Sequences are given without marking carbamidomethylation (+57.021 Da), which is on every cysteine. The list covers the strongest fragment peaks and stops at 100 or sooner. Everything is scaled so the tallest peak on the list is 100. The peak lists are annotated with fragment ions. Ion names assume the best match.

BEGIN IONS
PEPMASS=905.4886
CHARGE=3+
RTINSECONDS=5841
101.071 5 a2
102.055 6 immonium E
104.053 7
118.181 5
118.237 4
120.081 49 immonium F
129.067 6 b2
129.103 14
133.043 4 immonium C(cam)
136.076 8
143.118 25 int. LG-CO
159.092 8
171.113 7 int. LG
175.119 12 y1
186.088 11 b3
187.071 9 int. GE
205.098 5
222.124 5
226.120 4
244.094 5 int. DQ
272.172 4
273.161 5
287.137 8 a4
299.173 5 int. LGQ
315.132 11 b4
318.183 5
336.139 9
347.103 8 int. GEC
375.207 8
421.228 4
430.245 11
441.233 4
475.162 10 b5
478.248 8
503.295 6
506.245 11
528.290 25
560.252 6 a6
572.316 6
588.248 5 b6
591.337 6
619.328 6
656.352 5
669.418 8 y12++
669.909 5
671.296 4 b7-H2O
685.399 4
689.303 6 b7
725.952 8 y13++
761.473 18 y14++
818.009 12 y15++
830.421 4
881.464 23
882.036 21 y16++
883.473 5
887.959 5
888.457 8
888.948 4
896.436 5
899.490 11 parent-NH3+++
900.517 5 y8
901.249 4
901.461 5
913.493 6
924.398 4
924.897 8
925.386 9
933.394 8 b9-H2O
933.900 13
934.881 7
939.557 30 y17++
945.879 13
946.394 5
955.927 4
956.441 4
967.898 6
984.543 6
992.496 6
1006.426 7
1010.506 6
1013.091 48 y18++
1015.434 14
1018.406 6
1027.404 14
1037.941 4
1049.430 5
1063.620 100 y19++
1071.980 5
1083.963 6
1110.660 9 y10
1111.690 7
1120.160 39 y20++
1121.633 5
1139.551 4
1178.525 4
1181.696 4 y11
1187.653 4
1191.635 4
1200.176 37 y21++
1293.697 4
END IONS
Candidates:
#1 AGGECLTFDQLALRAPLGQNTVLLR selected as M+1 (very likely)
Modified residues: only the fixed ones; Share of listed intensity explained: 56%; Backbone bonds with an ion: 16 of 24; Neutral mass: 2713.444 Da (M+1 peak)

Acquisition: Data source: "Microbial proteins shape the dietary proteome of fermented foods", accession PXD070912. Recorded for this sample: material: tempeh; extract: SDS lysate, S-Trap tryptic peptides. For digestion, trypsin was used. Instrument: Orbitrap Exploris 480, HCD.